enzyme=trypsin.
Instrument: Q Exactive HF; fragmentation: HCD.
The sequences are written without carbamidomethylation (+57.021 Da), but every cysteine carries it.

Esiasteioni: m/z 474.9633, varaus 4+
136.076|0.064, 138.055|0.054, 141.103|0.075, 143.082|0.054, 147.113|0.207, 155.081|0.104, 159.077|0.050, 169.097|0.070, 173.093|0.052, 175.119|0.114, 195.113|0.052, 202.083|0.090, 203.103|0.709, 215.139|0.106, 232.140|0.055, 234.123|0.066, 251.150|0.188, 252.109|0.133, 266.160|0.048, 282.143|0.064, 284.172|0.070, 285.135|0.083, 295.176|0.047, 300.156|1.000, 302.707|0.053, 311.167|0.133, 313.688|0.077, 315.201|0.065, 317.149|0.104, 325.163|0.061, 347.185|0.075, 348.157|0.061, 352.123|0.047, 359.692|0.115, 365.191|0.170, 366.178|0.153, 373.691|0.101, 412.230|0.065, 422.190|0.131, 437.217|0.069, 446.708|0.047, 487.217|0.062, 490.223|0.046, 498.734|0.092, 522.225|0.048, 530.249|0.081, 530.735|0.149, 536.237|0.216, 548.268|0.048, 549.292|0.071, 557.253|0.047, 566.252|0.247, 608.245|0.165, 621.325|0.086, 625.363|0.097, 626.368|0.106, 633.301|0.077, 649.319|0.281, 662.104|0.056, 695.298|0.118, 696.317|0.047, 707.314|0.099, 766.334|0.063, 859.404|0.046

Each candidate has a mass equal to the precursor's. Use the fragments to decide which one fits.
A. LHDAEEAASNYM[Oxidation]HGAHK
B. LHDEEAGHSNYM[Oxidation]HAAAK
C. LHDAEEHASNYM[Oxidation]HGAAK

A, peptide LHDAEEAASNYM[Oxidation]HGAHK.

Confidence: almost certain
Annotation:
147.113 → y1
284.172 → y2
412.230 → y4
549.292 → y5
696.317 → y6
859.404 → y7
487.217 → y8^2+
530.735 → y9^2+
251.150 → b2
366.178 → b3
437.217 → b4
566.252 → b5
695.298 → b6
348.157 → b6^2+
766.334 → b7
266.160 → y2-H2O
498.734 → y9-CH4SO^2+
522.225 → y9-NH3^2+
557.253 → y10-H2O^2+
136.076 → Imm-Y